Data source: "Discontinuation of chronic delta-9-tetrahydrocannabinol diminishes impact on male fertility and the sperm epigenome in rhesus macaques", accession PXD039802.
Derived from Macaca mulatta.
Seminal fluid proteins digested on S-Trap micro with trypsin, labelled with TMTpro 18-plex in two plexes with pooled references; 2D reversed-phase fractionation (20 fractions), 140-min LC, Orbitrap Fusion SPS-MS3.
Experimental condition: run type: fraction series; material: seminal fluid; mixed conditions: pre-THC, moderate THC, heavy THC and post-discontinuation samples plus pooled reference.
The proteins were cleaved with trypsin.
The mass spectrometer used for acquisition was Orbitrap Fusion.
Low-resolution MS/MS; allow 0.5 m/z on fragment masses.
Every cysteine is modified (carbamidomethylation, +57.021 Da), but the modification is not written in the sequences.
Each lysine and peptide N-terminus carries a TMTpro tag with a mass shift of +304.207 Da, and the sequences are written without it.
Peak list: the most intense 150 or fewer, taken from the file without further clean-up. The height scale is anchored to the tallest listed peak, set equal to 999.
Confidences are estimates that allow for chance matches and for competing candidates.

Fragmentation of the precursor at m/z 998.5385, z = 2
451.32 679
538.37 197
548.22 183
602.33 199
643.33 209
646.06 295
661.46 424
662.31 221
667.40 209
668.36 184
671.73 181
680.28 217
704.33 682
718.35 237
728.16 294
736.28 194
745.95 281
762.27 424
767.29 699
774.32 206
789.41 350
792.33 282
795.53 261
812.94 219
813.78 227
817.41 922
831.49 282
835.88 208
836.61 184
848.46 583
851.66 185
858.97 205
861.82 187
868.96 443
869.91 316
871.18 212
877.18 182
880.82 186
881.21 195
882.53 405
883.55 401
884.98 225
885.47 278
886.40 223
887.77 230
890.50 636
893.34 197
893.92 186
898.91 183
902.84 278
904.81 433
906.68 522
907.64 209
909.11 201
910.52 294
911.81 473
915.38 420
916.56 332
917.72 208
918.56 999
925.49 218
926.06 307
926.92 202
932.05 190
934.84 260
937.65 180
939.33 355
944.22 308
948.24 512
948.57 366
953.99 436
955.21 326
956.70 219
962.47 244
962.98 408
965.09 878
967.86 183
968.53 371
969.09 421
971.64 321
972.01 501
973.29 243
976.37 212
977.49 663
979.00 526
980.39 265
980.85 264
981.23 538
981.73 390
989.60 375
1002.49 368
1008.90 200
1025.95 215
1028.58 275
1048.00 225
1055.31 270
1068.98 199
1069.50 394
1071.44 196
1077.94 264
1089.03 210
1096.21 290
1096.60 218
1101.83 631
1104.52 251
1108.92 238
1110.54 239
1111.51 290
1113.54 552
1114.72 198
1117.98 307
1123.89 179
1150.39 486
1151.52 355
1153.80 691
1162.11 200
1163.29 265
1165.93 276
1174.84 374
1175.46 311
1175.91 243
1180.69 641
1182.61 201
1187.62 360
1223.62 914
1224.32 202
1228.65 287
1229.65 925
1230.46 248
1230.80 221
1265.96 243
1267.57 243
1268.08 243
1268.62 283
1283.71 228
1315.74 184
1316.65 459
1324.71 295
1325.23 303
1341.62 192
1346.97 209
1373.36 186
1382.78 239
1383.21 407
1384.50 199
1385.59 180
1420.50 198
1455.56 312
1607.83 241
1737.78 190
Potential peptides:
1. TAALQNVNISGSFELQ (uncertain)
Identified fragments: 548.22 is b3; 643.33 is b4-H2O; 661.46 is b4; 662.31 is b4 iso1; 680.28 is y6; 767.29 is y7; 789.41 is b5; 885.47 is b6-H2O; 989.60 is parent-H2O++; 1002.49 is b7; 1229.65 is b9; 1230.46 is b9 iso1; 1316.65 is b10; 1607.83 is b13